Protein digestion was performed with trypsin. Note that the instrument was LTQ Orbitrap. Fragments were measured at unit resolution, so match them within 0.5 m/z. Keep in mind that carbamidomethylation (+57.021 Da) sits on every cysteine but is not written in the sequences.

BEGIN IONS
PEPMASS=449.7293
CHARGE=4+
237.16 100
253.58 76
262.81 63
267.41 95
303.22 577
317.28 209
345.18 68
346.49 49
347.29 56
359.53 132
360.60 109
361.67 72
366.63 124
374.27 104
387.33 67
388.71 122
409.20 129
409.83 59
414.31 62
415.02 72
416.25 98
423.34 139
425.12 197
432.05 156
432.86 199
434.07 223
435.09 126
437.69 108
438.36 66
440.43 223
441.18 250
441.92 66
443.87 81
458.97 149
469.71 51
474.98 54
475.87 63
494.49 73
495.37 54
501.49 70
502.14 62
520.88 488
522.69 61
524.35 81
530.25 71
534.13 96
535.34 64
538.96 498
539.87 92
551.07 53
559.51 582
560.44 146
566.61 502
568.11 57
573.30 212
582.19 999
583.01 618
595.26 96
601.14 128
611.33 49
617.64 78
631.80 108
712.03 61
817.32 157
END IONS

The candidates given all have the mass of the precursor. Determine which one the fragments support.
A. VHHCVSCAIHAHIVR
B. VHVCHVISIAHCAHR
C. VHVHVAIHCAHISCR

Answer: A (VHHCVSCAIHAHIVR).

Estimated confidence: 99%
Explained peaks:
b2 237.16
b5++ 317.28
b3 374.27
y3 387.33
y10+++ 388.71
y7++ 423.34
b11+++ 425.12
b7++ 441.18
y8++ 458.97
y13+++ 520.88
y4 524.35
b4 534.13
y9++ 538.96
y14+++ 566.61
y10++ 582.19
y5 595.26
b10++ 601.14
y11++ 631.80
y12++ 712.03